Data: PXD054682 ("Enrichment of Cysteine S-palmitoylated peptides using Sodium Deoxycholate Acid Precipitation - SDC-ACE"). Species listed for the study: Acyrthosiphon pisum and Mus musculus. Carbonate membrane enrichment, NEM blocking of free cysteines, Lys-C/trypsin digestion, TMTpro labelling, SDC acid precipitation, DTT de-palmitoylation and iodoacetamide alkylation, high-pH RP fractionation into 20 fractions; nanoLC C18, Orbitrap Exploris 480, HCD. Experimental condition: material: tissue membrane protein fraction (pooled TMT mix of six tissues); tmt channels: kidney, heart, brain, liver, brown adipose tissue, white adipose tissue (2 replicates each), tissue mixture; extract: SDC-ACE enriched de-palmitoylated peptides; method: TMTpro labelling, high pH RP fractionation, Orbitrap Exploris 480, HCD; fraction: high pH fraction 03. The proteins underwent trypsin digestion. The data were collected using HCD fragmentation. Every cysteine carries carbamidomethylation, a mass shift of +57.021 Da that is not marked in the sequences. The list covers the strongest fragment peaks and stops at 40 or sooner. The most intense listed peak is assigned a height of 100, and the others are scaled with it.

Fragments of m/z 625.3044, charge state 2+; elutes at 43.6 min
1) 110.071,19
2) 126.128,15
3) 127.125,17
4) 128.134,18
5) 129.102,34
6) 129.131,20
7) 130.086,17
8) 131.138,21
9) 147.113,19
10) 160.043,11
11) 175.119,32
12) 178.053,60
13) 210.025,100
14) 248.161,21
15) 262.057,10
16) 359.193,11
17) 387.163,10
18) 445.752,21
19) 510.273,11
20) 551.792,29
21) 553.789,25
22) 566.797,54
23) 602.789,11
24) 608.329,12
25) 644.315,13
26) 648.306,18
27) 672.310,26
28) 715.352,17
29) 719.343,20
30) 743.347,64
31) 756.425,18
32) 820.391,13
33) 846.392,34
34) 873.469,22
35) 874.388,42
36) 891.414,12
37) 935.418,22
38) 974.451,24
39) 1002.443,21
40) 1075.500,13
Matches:
* DRDWVAMQTK, 99%
PTMs: none
Formula: C53H84N16O17S
Monoisotopic mass: 1248.5921 Da
Mass error: +1.7 ppm
Bond coverage: 6 of 9
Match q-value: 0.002
Precursor neutral mass: 1248.594 Da
Peak labels: y1 (147.113), y2 (248.161), b3 (387.163), b5 (672.310), b6 (743.347), b7 (874.388), b8 (1002.443), y1-H2O (129.102), y1-NH3 (130.086), y3-NH3 (359.193), a5 (644.315), a6 (715.352), a7 (846.392), a8 (974.451)